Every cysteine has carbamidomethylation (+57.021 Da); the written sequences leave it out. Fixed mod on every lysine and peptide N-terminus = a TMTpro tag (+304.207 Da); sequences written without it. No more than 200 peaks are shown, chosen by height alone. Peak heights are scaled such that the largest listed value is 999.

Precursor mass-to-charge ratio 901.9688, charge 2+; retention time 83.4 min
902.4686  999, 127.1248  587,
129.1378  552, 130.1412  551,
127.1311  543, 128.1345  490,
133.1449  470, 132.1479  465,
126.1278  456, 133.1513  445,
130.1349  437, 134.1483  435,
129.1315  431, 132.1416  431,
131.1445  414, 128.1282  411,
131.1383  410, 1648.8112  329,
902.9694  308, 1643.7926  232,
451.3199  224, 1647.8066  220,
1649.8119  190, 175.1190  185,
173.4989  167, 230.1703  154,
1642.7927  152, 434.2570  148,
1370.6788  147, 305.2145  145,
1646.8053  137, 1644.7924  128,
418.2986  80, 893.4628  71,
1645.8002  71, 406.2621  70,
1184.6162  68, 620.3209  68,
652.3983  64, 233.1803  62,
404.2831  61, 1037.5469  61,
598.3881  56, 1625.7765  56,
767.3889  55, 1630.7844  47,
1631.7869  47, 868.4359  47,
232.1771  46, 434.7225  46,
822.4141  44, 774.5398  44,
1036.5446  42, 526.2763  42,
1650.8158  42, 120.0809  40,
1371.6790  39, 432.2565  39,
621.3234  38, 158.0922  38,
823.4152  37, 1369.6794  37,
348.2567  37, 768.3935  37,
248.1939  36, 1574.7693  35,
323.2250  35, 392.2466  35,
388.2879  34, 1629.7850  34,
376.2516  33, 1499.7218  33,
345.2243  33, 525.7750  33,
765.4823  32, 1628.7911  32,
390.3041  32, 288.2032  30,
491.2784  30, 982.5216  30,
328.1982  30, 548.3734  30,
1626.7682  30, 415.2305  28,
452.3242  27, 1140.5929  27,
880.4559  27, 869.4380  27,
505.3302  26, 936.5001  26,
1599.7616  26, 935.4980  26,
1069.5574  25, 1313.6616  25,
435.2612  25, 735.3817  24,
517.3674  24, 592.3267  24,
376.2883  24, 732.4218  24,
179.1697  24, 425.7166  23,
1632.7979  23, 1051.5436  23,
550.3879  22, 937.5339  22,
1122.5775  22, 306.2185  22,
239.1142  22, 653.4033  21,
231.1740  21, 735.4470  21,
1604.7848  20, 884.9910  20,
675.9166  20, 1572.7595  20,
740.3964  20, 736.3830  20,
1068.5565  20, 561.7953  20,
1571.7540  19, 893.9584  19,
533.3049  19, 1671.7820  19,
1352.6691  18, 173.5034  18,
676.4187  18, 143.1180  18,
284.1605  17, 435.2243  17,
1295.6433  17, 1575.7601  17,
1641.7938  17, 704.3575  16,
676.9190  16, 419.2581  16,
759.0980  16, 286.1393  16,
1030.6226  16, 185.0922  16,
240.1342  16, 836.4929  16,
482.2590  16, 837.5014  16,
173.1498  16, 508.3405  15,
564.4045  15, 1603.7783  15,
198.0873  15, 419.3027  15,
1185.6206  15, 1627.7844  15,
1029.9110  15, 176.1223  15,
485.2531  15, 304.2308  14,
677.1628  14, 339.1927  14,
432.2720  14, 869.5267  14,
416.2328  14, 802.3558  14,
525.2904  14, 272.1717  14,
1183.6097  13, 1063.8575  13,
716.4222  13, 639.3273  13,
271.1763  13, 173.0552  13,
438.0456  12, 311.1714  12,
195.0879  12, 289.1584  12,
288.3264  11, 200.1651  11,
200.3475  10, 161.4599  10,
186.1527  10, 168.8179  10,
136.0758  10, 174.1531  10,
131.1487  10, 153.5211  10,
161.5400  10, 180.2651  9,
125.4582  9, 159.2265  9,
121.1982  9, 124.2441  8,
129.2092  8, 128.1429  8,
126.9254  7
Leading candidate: EGEFTLSAMTSGIR
ID confidence: 0.99
Theoretical neutral mass: 1801.9205 Da | Share of listed intensity explained: 59% | Cleavages seen: 12 of 13 | Protein: Myosin phosphatase Rho-interacting protein (Mprip, Q9ERE6) | Location: 462-475
Marked peaks: F immonium = 120.0809, tag reporter = 126.1278, tag reporter = 127.1248, tag reporter = 127.1311, tag reporter = 128.1282, tag reporter = 128.1345, tag reporter = 128.1429, tag reporter = 129.1315, tag reporter = 129.1378, tag reporter = 130.1349, tag reporter = 130.1412, tag reporter = 131.1383, tag reporter = 131.1445, tag reporter = 131.1487, tag reporter = 132.1416, tag reporter = 132.1479, tag reporter = 133.1449, tag reporter = 133.1513, tag reporter = 134.1483, y_1-NH3+ = 158.0922, y_1+ = 175.1190, y_1+ iso1 = 176.1223, y_2-NH3+ = 271.1763, y_2+ = 288.2032, tag ion = 305.2145, tag ion iso1 = 306.2185, y_3-NH3+ = 328.1982, y_3+ = 345.2243, a_1+ = 406.2621, y_4-NH3+ = 415.2305, y_4-NH3+ iso1 = 416.2328, y_4+ = 432.2565, b_1+ = 434.2570, b_1+ iso1 = 435.2612, b_2+ = 491.2784, y_5+ = 533.3049, a_3+ = 592.3267, b_3+ = 620.3209, b_3+ iso1 = 621.3234, y_7+ = 735.3817, y_7+ iso1 = 736.3830, b_4+ = 767.3889, b_4+ iso1 = 768.3935, y_8+ = 822.4141, y_8+ iso1 = 823.4152, b_5+ = 868.4359, b_5+ iso1 = 869.4380, parent-NH3++ = 893.4628, parent-NH3++ iso1 = 893.9584, y_9+ = 935.4980, y_9+ iso1 = 936.5001, y_10+ = 1036.5446, b_7+ = 1068.5565, b_7+ iso1 = 1069.5574, y_11+ = 1183.6097, y_13+ = 1369.6794

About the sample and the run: The specimen is from Rattus norvegicus. Conditions of this sample: material: whole brain. For digestion, trypsin was used. MS/MS on Orbitrap Fusion, fragmentation by HCD.